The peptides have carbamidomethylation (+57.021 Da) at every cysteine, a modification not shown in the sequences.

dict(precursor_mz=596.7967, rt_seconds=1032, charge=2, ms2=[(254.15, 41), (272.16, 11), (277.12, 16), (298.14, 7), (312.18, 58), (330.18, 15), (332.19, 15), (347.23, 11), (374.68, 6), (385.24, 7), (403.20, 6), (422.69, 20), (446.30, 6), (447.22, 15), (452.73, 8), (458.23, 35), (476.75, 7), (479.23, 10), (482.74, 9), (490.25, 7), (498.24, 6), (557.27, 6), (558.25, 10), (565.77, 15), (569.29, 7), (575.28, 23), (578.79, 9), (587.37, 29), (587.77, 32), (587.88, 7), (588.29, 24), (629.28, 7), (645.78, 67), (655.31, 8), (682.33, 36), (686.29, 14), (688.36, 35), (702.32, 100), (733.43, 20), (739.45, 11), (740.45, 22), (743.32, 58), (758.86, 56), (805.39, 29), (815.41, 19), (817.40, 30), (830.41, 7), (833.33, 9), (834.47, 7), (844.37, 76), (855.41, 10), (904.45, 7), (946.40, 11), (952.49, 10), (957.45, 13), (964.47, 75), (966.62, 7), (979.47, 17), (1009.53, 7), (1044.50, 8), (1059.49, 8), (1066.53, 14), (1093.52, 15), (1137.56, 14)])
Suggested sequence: VEFEIQDGQK (prob. 0.99)
Elemental formula: C52H81N13O19
Intensity explained: 26%
Cleavages seen: 7 of 9
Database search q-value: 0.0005
Order not fixed by the main ion series: G8-K10
Peak annotations:
mz,ion
332.19,y3
447.22,y4
482.74,y8²⁺
557.27,y5-H2O
558.25,y5-NH3
575.28,y5
588.29,precursor-NH3²⁺
688.36,y6
817.40,y7
844.37,b7-NH3
964.47,y8
1093.52,y9
Likely co-fragmented peptide: FSITGGMADHR, charge 2, m/z 596.28; its peaks: y2 312.18, y4 498.24, y5 629.28, y7 743.32, y9 957.45

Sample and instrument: The sample was digested using trypsin. For these measurements the instrument was Orbitrap Exploris 480 and fragmentation was done by HCD.